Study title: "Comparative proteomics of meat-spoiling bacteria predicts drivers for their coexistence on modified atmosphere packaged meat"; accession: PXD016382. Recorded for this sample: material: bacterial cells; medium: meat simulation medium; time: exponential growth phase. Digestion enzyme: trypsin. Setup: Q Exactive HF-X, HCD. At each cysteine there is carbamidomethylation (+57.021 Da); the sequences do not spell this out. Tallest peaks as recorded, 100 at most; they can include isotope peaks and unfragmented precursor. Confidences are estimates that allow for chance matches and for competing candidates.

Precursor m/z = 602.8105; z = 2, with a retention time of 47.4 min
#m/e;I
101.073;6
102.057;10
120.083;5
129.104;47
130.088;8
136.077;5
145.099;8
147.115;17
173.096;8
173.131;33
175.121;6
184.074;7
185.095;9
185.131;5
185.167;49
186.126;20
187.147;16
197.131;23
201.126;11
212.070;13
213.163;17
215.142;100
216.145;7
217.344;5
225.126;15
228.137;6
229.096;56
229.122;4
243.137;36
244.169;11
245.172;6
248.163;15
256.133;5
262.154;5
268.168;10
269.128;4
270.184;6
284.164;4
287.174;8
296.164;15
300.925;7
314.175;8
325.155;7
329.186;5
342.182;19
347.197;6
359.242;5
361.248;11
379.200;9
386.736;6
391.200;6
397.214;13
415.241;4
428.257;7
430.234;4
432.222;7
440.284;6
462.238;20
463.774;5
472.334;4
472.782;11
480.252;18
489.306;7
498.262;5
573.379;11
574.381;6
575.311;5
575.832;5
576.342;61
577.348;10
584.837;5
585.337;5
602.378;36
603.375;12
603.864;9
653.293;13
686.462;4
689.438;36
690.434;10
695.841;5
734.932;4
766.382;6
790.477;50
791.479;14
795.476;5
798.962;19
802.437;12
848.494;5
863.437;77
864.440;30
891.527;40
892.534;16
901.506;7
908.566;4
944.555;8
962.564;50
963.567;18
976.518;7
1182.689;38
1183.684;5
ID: NNLPIFDESR - 0.99
Modified residues: none
Calculated mass: 1203.5884 Da
Bond coverage: 7 of 9
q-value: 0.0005
Order not shown by the fragments: F6-D7
Peak identities:
175.12: y1
262.15: y2
391.20: y3
653.29: y5
766.38: y6
863.44: y7
432.22: y7²⁺
976.52: y8
229.10: b2
342.18: b3
480.25: y8-NH3²⁺
212.07: b2-NH3
325.16: b3-NH3
102.06: Imm-E
120.08: Imm-F
864.44: y7 M+1
Likely also present: ELATTISQLTK, charge 2, m/z 602.85; its peaks: y1 147.12, b2 243.14, y2 248.16, b3 314.18, y3 361.25, y4 489.31, y5 576.34, y7 790.48, y8 891.53, y9 962.56